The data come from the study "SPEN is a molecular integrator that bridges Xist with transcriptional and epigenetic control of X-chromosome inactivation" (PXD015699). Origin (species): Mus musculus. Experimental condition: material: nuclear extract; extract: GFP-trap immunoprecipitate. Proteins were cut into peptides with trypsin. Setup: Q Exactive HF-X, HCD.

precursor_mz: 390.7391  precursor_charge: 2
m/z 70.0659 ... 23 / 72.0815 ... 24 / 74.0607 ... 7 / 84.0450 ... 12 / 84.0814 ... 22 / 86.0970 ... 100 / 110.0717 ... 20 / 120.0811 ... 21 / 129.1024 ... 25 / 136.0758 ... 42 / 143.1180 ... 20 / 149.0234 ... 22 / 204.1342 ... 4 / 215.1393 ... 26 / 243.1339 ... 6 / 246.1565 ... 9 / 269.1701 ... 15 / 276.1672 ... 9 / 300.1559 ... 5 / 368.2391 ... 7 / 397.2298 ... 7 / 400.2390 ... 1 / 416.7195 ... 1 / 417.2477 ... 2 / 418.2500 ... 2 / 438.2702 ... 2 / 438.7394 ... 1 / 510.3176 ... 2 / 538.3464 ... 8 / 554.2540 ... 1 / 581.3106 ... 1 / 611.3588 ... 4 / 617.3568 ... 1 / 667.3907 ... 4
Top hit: LEGIVNK(+8.01)
Chance of being right: 0.70
Observed mass: 779.464 Da
Marked peaks:
m/z 70.0659 ... 23 = ? / 72.0815 ... 24 = V immonium / 74.0607 ... 7 = ? / 84.0450 ... 12 = E-H2O immonium / 84.0814 ... 22 = ? / 86.0970 ... 100 = L/I immonium / 110.0717 ... 20 = ? / 120.0811 ... 21 = ? / 129.1024 ... 25 = ? / 136.0758 ... 42 = ? / 143.1180 ... 20 = ? / 149.0234 ... 22 = ? / 204.1342 ... 4 = ? / 215.1393 ... 26 = a2+ / 243.1339 ... 6 = b2+ / 246.1565 ... 9 = ? / 269.1701 ... 15 = y2+ / 276.1672 ... 9 = ? / 300.1559 ... 5 = b3+ / 368.2391 ... 7 = y3+ / 397.2298 ... 7 = ? / 400.2390 ... 1 = ? / 416.7195 ... 1 = ? / 417.2477 ... 2 = ? / 418.2500 ... 2 = ? / 438.2702 ... 2 = ? / 438.7394 ... 1 = ? / 510.3176 ... 2 = ? / 538.3464 ... 8 = y5+ / 554.2540 ... 1 = ? / 581.3106 ... 1 = ? / 611.3588 ... 4 = ? / 617.3568 ... 1 = ? / 667.3907 ... 4 = y6+